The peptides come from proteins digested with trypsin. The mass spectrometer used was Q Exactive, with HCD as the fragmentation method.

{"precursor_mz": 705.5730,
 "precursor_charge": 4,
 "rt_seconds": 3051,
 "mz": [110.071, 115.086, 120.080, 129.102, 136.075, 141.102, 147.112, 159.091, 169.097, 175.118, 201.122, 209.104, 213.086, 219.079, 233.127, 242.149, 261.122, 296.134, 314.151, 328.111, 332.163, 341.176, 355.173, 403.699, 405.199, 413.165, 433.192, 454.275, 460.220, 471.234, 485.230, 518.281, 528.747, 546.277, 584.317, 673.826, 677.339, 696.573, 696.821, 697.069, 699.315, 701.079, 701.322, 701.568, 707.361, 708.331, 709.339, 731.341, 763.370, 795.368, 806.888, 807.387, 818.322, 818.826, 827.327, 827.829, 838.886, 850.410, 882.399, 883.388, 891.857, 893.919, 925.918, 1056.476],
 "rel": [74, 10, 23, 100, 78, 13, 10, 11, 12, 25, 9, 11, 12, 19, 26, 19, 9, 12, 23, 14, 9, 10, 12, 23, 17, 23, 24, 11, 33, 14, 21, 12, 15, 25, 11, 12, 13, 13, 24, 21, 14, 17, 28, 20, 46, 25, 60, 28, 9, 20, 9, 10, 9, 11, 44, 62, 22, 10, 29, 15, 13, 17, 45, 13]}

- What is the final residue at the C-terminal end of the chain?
  It is arginine (R).

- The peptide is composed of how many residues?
  A total of 23 residues.

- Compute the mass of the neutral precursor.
  Neutral mass: 2818.263 Da; formula: (m/z − 1.00728) × 4.

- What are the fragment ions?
  m/z 175.118: y1
m/z 673.826: y10 2+
m/z 731.341: y11 2+
m/z 795.368: y12 2+
m/z 838.886: y13 2+
m/z 882.399: y14 2+
m/z 925.918: y15 2+
m/z 296.134: b3
m/z 433.192: b4
m/z 546.277: b5
m/z 709.339: b6
m/z 355.173: b6 2+
m/z 403.699: b7 2+
m/z 485.230: b8 2+
m/z 1056.476: b9
m/z 528.747: b9 2+
m/z 454.275: y4-CH4SO
m/z 763.370: y12-CH4SO 2+
m/z 806.888: y13-CH4SO 2+
m/z 893.919: y15-CH4SO 2+
m/z 405.199: a4
m/z 518.281: a5
m/z 701.322: precursor-NH3 4+
m/z 233.127: int YP-CO
m/z 261.122: int YP
m/z 110.071: imm H
m/z 136.075: imm Y
m/z 159.091: imm W
m/z 701.568: precursor-NH3 4+ isotope
m/z 807.387: y13-CH4SO 2+ isotope

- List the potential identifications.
  ASHHIYPYSSSQDDEEWLRPVM[+15.9949]R
Probability correct: 99%
Other possibilities: -